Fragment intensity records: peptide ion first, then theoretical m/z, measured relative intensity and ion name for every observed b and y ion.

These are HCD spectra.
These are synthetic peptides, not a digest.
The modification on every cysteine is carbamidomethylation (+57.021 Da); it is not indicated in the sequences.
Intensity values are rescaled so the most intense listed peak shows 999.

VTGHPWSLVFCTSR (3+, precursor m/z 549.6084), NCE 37
175.119 130 y1
201.123 40 b2
262.118 20 y4++
262.151 80 y2
335.652 20 y5++
363.199 220 y3
395.204 230 b4
492.257 30 b5
523.229 579 y4
670.298 999 y5
678.336 70 b6
765.368 120 b7
769.366 290 y6
878.452 240 b8
882.450 60 y7
969.482 110 y8
977.520 70 b9
1155.562 40 y9
1252.614 190 y10

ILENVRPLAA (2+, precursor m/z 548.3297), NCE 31
227.175 280 b2
264.169 60 y5++
356.218 70 b3
470.261 60 b4
491.788 10 y9++
527.330 999 y5
569.329 60 b5
626.398 120 y6
740.441 270 y7
869.484 649 y8
982.568 100 y9

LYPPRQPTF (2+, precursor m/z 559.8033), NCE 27
277.155 50 b2
421.730 999 y7++
503.261 10 y8++
745.399 70 y6
842.452 220 y7

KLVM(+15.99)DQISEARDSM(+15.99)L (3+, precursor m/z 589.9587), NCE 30
132.102 428 y1
242.186 107 b2
244.649 18 b4++
279.137 143 y2
302.162 71 b5++
341.255 161 b3
366.191 214 b6++
422.733 54 b7++
462.708 36 y8++
466.250 143 b8++
488.290 125 b4
603.317 196 b5
637.297 89 y5
640.793 36 y11++
644.340 161 b11++
701.853 107 b12++
708.334 357 y6
731.376 999 b6
745.369 500 b13++
818.887 749 b14++
820.387 107 y14++
837.377 392 y7
844.460 232 b7
924.409 874 y8
931.492 54 b8
1037.493 71 y9
1060.534 36 b9

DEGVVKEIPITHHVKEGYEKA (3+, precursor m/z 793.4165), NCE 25
218.150 500 y2
302.098 500 b3
401.167 500 b4
754.896 500 y13++
875.960 500 y15++
940.007 999 y16++
989.541 999 y17++
1081.050 500 b19++

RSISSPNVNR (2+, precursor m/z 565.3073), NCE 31
175.119 828 y1
244.140 57 b2
289.162 57 y2
357.224 86 b3
371.696 29 b7++
388.230 57 y3
421.230 86 b8++
444.257 143 b4
531.289 428 b5
599.326 257 y5
686.358 171 y6
742.384 628 b7
773.390 371 y7
841.453 485 b8
886.474 257 y8
955.496 657 b9
973.506 999 y9

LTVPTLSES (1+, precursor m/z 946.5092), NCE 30
215.139 60 b2
235.092 50 y2
314.207 30 b3
322.124 50 y3
411.260 50 b4
435.209 80 y4
512.308 40 b5
536.256 30 y5
625.392 30 b6
633.309 999 y6
732.377 120 y7

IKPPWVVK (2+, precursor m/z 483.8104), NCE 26
147.113 20 y1
242.186 150 b2
363.221 190 y6++
427.268 40 y7++
531.329 10 y4
628.382 40 y5
725.434 999 y6

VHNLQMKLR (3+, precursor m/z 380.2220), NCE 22
175.119 40 y1
237.135 340 b2
288.203 120 y2
296.664 40 b5++
351.178 80 b3
394.744 100 y6++
416.298 140 y3
451.766 999 y7++
464.262 80 b4
520.295 779 y8++
547.338 240 y4
592.320 80 b5
675.397 120 y5
788.481 20 y6

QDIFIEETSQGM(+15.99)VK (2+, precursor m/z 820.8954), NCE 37
147.113 130 y1
244.093 999 b2
246.181 100 y2
357.177 659 b3
393.217 70 y3
450.238 210 y4
504.245 70 b4
578.297 60 y5
665.329 120 y6
766.376 130 y7
895.419 100 y8
1024.462 160 y9
1137.546 70 y10
1284.614 50 y11

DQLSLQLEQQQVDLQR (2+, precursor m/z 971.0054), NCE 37
175.119 360 y1
244.093 999 b2
303.178 130 y2
357.177 280 b3
416.262 619 y3
444.209 80 b4
531.289 180 y4
630.357 160 y5
758.416 170 y6
886.474 190 y7
1014.533 250 y8
1143.575 460 y9
1256.659 470 y10
1384.718 290 y11
1584.834 210 y13

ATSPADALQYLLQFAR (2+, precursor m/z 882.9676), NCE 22
175.119 80 y1
246.156 60 y2
393.224 100 y3
428.214 40 b5
521.283 120 y4
543.241 80 b6
614.278 80 b7
634.367 130 y5
727.362 140 b8
747.451 120 y6
753.409 999 y13++
796.925 420 y14++
847.449 50 y15++
855.421 160 b9
910.515 300 y7
1018.484 30 b10
1038.573 410 y8
1131.568 30 b11
1151.657 100 y9
1222.694 140 y10
1244.652 50 b12
1337.721 90 y11
1372.711 70 b13

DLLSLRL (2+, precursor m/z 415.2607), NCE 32
229.118 257 b2
288.203 43 y2
342.202 14 b3
401.287 71 y3
488.319 999 y4
601.403 942 y5

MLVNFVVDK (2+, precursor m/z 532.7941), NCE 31
147.113 50 y1
245.132 500 b2
262.140 100 y2
344.200 40 b3
361.198 170 y6++
410.732 20 y7++
605.312 20 b5
607.345 150 y5
721.388 480 y6
820.456 999 y7
933.540 270 y8